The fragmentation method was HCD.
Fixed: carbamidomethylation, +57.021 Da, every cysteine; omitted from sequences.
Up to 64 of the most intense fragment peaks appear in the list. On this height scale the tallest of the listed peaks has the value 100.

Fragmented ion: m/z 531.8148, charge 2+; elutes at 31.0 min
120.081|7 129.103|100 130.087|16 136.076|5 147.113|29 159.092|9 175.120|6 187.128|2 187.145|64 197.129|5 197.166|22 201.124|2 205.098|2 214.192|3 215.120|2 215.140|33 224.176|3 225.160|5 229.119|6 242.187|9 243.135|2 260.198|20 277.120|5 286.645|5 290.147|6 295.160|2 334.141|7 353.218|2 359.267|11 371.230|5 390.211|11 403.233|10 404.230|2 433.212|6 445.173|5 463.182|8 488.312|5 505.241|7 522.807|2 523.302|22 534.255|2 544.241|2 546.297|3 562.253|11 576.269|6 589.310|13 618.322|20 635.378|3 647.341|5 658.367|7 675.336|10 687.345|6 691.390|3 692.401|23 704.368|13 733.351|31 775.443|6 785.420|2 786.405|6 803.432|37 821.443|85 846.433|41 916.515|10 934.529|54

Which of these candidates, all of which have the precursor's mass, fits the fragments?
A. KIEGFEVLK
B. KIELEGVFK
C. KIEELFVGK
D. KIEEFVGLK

A, KIEGFEVLK.

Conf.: high
Identified fragments: 129.103 y1-18, 821.443 y7, 934.529 y8, 803.432 b7, 215.140 IE-28 internal, 147.113 y1, 692.401 y6, 523.302 prec-17^2, 260.198 y2, 130.087 y1-17, 704.368 b6, 359.267 y3, 916.515 b8, 242.187 b2, 463.182 EGFE internal, 120.081 imm F, 334.141 EGF internal, 786.405 b7-17, 229.119 EV internal, 433.212 GFEV internal, 225.160 b2-17, 488.312 y4, 371.230 b3, 277.120 FE internal, 635.378 y5, 214.192 a2, 224.176 b2-18, 522.807 prec-18^2, 201.124 EV-28 internal, 785.420 b7-18, 353.218 b3-18, 243.135 IE internal, 205.098 GF internal